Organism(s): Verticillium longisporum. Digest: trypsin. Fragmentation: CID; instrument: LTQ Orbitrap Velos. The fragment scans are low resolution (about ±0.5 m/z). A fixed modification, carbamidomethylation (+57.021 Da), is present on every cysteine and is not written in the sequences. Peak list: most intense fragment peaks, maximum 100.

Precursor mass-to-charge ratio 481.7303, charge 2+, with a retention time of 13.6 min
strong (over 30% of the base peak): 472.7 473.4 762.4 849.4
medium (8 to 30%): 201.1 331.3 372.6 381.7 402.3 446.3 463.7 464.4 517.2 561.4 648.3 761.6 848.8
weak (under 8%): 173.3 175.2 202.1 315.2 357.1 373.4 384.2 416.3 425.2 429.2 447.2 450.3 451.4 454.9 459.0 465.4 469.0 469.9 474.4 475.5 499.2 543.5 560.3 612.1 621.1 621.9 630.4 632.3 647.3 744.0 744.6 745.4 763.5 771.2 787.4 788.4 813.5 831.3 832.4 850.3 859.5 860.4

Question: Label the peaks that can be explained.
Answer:
175.2 y1 +R
331.3 y3 +VG
446.3 y4 +D
561.4 y5 +D
648.3 y6 +S
315.2 b4
402.3 b5 +S
517.2 b6 +D
632.3 b7 +D
630.4 y6-H2O
384.2 b5-H2O
472.7 p-H2O²⁺
447.2 y4 isotope

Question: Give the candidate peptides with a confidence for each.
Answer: {"GVSASDDVGR": 0.98}

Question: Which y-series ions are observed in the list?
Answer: y1, y3, y4, y5 and y6.